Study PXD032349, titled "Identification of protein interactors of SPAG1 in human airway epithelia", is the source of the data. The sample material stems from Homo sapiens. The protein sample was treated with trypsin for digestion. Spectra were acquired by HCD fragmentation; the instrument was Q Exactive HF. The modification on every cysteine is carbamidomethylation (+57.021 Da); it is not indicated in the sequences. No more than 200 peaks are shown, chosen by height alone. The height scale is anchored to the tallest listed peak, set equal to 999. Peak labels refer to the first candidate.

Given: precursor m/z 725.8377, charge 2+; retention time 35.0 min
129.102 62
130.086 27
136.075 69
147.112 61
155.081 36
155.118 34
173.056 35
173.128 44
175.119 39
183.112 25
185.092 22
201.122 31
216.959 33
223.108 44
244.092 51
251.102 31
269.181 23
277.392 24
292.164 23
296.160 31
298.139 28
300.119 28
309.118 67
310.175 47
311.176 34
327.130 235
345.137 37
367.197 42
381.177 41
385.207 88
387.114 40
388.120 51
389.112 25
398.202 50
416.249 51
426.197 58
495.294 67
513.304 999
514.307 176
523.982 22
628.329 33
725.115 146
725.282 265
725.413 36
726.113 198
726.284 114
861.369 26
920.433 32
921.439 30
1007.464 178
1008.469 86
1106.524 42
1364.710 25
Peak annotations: y(1) +K at 147.112, y(4) +PTA at 416.249, y(5) +P at 513.304, y(6) +D at 628.329, y(8) +YE at 920.433, y(9) +S at 1007.464, y(10) +V at 1106.524, b(2) +GD at 173.056, b(3) +A at 244.092, b(4) +T at 345.137, y(1)-H2O at 129.102, y(1)-NH3 at 130.086, y(2)-NH3 at 201.122, y(5)-H2O at 495.294, b(4)-H2O at 327.130, b(5)-H2O at 426.197, int(SY-CO) at 223.108, int(SY) at 251.102, int(PPT) at 296.160, int(PPTA) at 367.197, immonium Y at 136.075, y(5) isotope at 514.307, y(8) isotope at 921.439, y(9) isotope at 1008.469
Best hit: GDATVSYEDPPTAK
How sure: very high, 99%
Mods: none
Chemical formula: C62H95N15O25
Calculated mass: 1449.6624 Da
Precursor mass error: -1.0 ppm
Explained intensity: 61%
Bond coverage: 9 of 13
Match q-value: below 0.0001
Organism: Homo sapiens
Observed mass: 1449.661 Da
Stretches of unproven order: G1-D2, Y7-E8, P11-A13